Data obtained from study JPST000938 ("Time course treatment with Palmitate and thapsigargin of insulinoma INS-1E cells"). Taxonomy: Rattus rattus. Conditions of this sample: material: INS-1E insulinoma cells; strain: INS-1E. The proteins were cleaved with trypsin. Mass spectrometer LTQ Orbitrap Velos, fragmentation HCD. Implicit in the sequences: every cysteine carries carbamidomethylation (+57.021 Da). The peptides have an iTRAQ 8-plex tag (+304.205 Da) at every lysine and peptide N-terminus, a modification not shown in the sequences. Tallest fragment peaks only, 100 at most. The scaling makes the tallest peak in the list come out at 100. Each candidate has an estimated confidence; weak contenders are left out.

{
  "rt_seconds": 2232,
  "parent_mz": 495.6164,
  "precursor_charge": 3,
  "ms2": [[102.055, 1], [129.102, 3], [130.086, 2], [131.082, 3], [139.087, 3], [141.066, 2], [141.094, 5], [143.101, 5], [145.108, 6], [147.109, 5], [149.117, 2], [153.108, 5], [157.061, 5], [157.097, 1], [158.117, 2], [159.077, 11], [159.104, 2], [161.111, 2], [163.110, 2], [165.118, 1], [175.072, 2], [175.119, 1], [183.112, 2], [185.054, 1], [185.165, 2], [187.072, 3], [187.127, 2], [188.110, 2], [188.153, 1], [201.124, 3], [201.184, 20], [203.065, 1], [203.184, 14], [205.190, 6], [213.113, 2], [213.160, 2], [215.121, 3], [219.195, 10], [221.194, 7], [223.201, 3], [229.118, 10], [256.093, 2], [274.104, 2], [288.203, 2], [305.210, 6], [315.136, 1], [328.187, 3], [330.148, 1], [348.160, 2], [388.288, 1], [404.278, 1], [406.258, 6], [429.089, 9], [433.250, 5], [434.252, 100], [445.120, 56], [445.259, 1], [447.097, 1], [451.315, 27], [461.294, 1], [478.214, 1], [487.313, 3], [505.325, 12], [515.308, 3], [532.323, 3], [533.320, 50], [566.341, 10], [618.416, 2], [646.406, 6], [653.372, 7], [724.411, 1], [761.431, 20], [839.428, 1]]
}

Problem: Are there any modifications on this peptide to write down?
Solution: Modifications to report: none.

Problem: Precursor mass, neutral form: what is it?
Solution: 1483.827 Da, which is the difference m/z − 1.00728 multiplied by 3.

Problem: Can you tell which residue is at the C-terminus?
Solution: The residue is lysine (K).

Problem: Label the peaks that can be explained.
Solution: 434.252 (b1) | 533.320 (b2) | 451.315 (y1) | 761.431 (b4) | 505.325 (a2) | 159.077 (internal AS) | 566.341 (y2) | 229.118 (internal LD) | 653.372 (y3) | 305.210 (cleaved tag) | 646.406 (b3) | 406.258 (a1) | 187.072 (internal DA) | 201.124 (internal LD-CO) | 328.187 (internal VLD) | 515.308 (b2-H2O) | 131.082 (internal AS-CO) | 175.072 (internal SD-CO) | 256.093 (internal DAS-H2O) | 185.165 (internal VL-CO) | 213.160 (internal VL) | 141.066 (internal AS-H2O) | 274.104 (internal DAS) | 203.065 (internal SD) | 102.055 (immonium E) | 839.428 (y5) | 185.054 (internal SD-H2O) | 724.411 (y4)

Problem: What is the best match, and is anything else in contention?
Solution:
1) EVLDASDK 0.99

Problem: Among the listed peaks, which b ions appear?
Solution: b1, b2, b3 and b4.

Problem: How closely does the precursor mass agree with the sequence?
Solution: Calculation gives m/z 495.6187, hence an error of -4.7 ppm.

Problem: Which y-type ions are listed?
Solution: y1, y2, y3, y4 and y5.